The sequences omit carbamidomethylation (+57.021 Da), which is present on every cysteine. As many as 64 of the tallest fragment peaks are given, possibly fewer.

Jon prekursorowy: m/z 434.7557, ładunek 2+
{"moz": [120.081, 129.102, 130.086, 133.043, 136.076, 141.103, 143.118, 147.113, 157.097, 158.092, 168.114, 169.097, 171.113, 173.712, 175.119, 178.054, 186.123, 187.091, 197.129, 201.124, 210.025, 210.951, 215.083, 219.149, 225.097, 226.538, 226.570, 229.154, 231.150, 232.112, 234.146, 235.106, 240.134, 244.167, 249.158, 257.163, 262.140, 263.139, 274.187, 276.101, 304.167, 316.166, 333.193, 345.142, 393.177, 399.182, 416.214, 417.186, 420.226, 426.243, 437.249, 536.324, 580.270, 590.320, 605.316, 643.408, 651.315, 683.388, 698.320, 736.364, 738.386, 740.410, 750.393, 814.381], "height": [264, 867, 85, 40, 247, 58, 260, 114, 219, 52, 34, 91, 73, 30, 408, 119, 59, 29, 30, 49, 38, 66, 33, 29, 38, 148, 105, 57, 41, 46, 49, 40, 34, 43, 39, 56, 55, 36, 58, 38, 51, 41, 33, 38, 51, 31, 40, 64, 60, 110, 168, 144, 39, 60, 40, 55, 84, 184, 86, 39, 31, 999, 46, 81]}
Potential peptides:
  KGFVYVR (0.99)
Mods: none | Formula: C42H65N11O9 | Precursor error: +0.2 ppm | Protein match: NADH-quinone oxidoreductase subunit NuoF (CBS1_03035, A0ABX5QRD5) | Residues: 233-239 | Protein's organism: Fervidobacterium changbaicum
Peaks accounted for: 175.119 (y1), 274.187 (y2), 437.249 (y3), 536.324 (y4), 683.388 (y5), 740.410 (y6), 186.123 (b2), 333.193 (b3), 158.092 (y1-NH3), 257.163 (y2-NH3), 420.226 (y3-NH3), 168.114 (b2-H2O), 169.097 (b2-NH3), 316.166 (b3-NH3), 426.243 (precursor-NH3^2), 263.139 (VY internal), 304.167 (GFV internal), 120.081 (immonium F), 136.076 (immonium Y)

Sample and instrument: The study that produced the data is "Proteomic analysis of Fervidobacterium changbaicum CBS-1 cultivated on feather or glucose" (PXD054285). Sample species: Fervidobacterium changbaicum. Cleaved with trypsin. The peptides were measured on Orbitrap Exploris 480.